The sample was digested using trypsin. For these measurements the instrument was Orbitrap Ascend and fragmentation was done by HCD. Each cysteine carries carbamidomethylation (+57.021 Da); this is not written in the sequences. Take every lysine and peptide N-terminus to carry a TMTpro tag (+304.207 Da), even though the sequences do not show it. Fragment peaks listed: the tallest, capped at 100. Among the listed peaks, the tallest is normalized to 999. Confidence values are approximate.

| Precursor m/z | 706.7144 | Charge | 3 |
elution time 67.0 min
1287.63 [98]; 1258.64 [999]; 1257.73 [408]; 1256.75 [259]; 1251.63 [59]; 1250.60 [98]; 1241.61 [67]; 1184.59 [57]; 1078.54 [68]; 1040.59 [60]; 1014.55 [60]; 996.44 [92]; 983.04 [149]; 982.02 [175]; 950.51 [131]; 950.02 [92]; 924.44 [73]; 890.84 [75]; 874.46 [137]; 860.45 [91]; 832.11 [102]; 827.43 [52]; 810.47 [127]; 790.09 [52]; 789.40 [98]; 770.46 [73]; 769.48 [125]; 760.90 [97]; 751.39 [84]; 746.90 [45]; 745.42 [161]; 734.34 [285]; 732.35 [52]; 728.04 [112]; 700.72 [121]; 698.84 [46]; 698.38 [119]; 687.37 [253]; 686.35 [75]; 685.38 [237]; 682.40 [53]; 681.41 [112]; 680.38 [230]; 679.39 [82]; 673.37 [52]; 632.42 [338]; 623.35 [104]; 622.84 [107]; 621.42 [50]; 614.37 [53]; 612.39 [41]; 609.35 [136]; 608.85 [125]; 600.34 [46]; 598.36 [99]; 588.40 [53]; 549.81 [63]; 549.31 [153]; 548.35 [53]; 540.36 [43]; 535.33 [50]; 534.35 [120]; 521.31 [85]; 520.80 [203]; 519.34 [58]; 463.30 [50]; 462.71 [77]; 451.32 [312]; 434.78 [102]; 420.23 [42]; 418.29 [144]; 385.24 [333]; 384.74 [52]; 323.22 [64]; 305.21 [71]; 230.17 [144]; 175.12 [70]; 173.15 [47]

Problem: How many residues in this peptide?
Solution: It contains 13 residues.

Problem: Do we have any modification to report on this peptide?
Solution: Yes, it carries oxidation on M12.

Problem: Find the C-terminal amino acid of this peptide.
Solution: Lysine [K].

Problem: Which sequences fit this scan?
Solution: LTLHVGDGFEFM[+15.9949]K
Certainty: confident, 99%

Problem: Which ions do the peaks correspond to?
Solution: y(1) at 451.32, y(2) at 598.36, y(3) at 745.42, y(4) at 874.46, y(6) at 1078.54, y(8) at 1250.60, b(1) at 418.29, b(2) at 519.34, b(3) at 632.42, b(4) at 769.48, b(4)++ at 385.24, b(5)++ at 434.78, b(7) at 1040.59, b(7)++ at 520.80, b(8)++ at 549.31, b(9)++ at 622.84, b(10)++ at 687.37, b(11)++ at 760.90, y(2)-CH4SO at 534.35, y(4)-CH4SO at 810.47, y(6)-CH4SO at 1014.55, p-CH4SO+++ at 685.38, p-H2O+++ at 700.72

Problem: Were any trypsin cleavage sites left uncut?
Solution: Zero.